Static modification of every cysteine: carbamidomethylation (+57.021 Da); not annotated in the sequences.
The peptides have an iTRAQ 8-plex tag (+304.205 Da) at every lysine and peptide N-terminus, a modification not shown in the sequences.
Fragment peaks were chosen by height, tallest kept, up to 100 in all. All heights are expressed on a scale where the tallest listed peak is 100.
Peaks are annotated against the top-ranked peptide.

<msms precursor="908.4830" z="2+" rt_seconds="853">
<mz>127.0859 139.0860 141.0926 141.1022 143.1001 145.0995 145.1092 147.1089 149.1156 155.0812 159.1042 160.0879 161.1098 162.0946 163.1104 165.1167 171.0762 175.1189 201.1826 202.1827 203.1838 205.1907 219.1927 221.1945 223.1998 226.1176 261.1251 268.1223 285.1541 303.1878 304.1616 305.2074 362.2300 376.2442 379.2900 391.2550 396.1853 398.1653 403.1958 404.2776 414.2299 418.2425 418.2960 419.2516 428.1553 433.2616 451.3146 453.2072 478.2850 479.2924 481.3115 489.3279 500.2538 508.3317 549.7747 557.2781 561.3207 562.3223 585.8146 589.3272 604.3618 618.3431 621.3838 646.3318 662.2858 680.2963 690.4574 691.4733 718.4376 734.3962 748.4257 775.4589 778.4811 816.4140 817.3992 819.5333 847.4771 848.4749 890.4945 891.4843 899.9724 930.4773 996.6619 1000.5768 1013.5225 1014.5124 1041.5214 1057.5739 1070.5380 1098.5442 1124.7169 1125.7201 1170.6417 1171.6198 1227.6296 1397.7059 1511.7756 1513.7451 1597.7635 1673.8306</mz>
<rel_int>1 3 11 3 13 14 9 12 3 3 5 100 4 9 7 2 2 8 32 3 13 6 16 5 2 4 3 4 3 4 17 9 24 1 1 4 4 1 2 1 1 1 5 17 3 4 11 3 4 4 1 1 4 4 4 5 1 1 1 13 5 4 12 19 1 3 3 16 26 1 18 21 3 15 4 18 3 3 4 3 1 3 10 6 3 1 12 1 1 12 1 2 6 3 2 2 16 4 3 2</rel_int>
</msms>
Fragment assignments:
| m/z | ion |
|---|---|
| 451.3146 | y1 |
| 508.3317 | y2 |
| 621.3838 | y3 |
| 718.4376 | y4 |
| 775.4589 | y5 |
| 1000.5768 | y7 |
| 1057.5739 | y8 |
| 1170.6417 | y9 |
| 585.8146 | y9(2+) |
| 1397.7059 | y12 |
| 362.2300 | b1 |
| 419.2516 | b2 |
| 589.3272 | b4 |
| 646.3318 | b5 |
| 816.4140 | b7 |
| 1041.5214 | b9 |
| 1098.5442 | b10 |
| 604.3618 | y3-17 |
| 391.2550 | a2 |
| 1013.5225 | a9 |
| 899.9724 | parent-17(2+) |
| 396.1853 | int(P(+15.99)GPQ) |
| 398.1653 | int(P(+15.99)GGP(+15.99)G) |
| 453.2072 | int(P(+15.99)GPQG) |
Ranking:
1. GGP(+15.99)GGP(+15.99)GPQGPP(+15.99)GK (uncertain)

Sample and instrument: Taxon: Homo sapiens. Sample details: material: uterosacral ligament connective tissue. Protein cleavage by trypsin. Mass spectrometer used: Q Exactive.